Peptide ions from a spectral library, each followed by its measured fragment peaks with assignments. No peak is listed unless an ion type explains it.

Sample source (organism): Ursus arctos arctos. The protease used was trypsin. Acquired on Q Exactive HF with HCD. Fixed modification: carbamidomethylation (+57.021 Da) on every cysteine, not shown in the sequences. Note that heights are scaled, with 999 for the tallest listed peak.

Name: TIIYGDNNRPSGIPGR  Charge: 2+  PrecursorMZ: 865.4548
175.119[185] = y1+;
187.145[269] = a2+;
215.139[329] = b2+;
312.167[241] = y3-NH3+;
328.224[108] = b3+;
329.193[375] = y3+;
477.270[36] = y9++;
499.299[35] = y5+;
525.777[79] = y10-NH3++;
534.290[999] = y10++;
591.802[49] = y11++;
620.316[28] = y12++;
683.385[342] = y7+;
701.847[57] = y13++;
758.385[77] = y14++;
856.456[214] = p-H2O++;
856.947[391] = p-NH3++;
936.503[32] = y9-NH3+;
1019.535[35] = a9+;
1047.522[138] = b9+;
1050.537[93] = y10-NH3+;
1165.579[33] = y11-NH3+;
1222.598[165] = y12-NH3+;
1288.633[38] = b12+;
1373.719[139] = a13+;
1384.676[30] = b13-NH3+;
1385.659[206] = y13-NH3+;
1401.717[192] = b13+;
1555.792[79] = b15+
Reliability: 0.99

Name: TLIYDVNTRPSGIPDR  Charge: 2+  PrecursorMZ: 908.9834
136.076[31] = imm Y;
158.093[23] = y1-NH3+;
175.119[677] = y1+;
187.144[174] = a2+;
213.088[20] = int. PD;
215.139[297] = b2+;
273.120[21] = y2-NH3+;
328.223[98] = b3+;
370.172[157] = y3-NH3+;
387.199[176] = y3+;
392.182[44] = int. IYD;
499.773[32] = y9++;
548.283[25] = y10-NH3++;
556.796[34] = y10++;
557.301[42] = y5+;
606.328[999] = y11++;
655.329[32] = y12-NH3++;
663.841[56] = y12++;
724.367[23] = y7-NH3+;
741.390[307] = y7+;
745.371[45] = y13++;
801.914[50] = y14++;
858.461[26] = y15++;
880.458[62] = y8-NH3+;
899.979[221] = p-H2O++;
900.473[282] = p-NH3++;
981.514[58] = y9-NH3+;
1076.578[120] = b9+;
1095.556[129] = y10-NH3+;
1194.620[69] = y11-NH3+;
1309.647[121] = y12-NH3+;
1402.773[88] = a13+;
1430.762[158] = b13+;
1472.710[174] = y13-NH3+;
1585.787[64] = y14-NH3+;
1642.844[532] = b15+
Reliability: 0.99